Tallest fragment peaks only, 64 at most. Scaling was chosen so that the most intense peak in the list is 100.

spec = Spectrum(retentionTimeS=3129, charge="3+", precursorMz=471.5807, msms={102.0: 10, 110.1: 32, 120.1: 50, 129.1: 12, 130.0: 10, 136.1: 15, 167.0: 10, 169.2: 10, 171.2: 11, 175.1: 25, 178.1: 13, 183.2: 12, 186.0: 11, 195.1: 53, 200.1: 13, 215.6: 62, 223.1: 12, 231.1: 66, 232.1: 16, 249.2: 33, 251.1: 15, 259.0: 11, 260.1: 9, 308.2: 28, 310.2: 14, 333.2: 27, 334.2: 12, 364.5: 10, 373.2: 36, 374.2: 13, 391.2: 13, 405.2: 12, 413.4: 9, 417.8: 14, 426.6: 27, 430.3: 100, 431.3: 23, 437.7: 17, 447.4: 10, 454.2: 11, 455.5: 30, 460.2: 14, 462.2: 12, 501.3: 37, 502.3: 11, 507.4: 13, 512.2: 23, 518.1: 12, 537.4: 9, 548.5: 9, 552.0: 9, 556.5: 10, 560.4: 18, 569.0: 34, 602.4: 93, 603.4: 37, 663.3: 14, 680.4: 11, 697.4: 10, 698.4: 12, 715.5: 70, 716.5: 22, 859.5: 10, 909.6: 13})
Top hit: EFNLGHLTAPTGR
Confidence: almost certain, 99%
PTMs: none; Monoisotopic mass: 1411.7208 Da; Error: -0.4 ppm; Cleavages seen: 10 of 12; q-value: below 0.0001; Taxon: Toxoplasma gondii; Measured neutral mass: 1411.720 Da; Order taken from the database: E1-F2, G5-H6
Ion assignments: 430.3 = y4; 602.4 = y6; 715.5 = y7; 215.6 = y4++; 120.1 = Imm-F; 603.4 = y6 isotope; 501.3 = y5; 373.2 = b3-H2O; 569.0 = y11++; 249.2 = a2; 110.1 = Imm-H; 455.5 = y9++; 333.2 = y3; 175.1 = y1; 431.3 = y4 isotope; 716.5 = y7 isotope; 232.1 = y2; 251.1 = y5++; 391.2 = b3; 909.6 = y9; 374.2 = b3-H2O isotope; 502.3 = y5 isotope; 102.0 = a1

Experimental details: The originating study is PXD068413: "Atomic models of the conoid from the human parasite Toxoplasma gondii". The sample was obtained from Toxoplasma gondii. Protein cleavage by trypsin. MS used: Orbitrap Eclipse. Fragments were measured at unit resolution, so match them within 0.5 m/z.